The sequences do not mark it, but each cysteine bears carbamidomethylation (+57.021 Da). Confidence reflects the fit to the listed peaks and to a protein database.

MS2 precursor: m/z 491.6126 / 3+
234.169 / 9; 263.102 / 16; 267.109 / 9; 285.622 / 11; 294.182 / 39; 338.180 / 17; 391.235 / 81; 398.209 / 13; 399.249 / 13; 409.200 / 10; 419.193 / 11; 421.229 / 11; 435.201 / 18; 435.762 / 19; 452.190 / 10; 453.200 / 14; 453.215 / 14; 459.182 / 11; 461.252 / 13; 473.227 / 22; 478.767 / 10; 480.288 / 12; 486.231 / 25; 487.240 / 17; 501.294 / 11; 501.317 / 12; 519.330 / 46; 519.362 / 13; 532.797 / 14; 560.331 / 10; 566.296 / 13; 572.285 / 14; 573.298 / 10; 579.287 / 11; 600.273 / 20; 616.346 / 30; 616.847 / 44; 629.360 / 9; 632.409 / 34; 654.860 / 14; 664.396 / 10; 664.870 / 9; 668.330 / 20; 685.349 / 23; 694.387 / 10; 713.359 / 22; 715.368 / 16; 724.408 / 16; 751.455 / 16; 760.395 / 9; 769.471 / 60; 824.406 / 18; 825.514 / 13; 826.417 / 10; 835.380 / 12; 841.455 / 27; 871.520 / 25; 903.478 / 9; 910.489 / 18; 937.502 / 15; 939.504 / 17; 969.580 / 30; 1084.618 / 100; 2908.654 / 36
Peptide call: QIFDVTHIKPFK (confidence 0.99)
Elemental formula: C71H109N17O17
Calculated mass: 1471.8187 Da
Bond coverage: 9 of 11
Precursor neutral mass: 1471.816 Da
Matched peaks: 294.182 is y2 | 391.235 is y3 | 519.330 is y4 | 632.409 is y5 | 769.471 is y6 | 435.762 is y7^2 | 969.580 is y8 | 1084.618 is y9 | 616.346 is y10^2 | 501.317 is y4-H2O | 486.231 is b4-H2O | 532.797 is b9-H2O^2 | 654.860 is b11-H2O^2 | 263.102 is int(FD) | 338.180 is int(VTH) | 616.847 is y10^2 isotope

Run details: The sample was prepared from Adineta vaga. Protease for the digest: trypsin. Instrument | timsTOF Pro.